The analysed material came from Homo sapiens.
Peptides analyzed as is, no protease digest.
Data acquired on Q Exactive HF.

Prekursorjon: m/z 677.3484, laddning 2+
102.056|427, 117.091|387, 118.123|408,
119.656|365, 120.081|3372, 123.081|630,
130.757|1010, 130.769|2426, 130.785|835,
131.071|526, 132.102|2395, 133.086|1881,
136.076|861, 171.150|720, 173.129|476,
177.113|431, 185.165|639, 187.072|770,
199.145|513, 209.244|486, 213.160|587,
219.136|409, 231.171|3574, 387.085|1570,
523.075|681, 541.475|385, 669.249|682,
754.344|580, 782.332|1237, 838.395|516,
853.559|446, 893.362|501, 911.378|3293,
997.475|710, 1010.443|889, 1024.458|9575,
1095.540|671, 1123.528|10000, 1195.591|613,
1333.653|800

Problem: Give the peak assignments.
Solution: y_1+ +L 132.102, y_2+ +V 231.171, b_2+ +GE 187.072, b_6+ 669.249, b_7+ +I 782.332, b_8+ +E 911.378, b_9+ +L 1024.458, b_10+ +V 1123.528, y_2-H2O+ 213.160, b_8-H2O+ 893.362, a_10+ 1095.540, internal-VV-CO 171.150, internal-VV 199.145, imm E 102.056

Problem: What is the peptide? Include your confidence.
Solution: GESEEHIELVVL (0.99)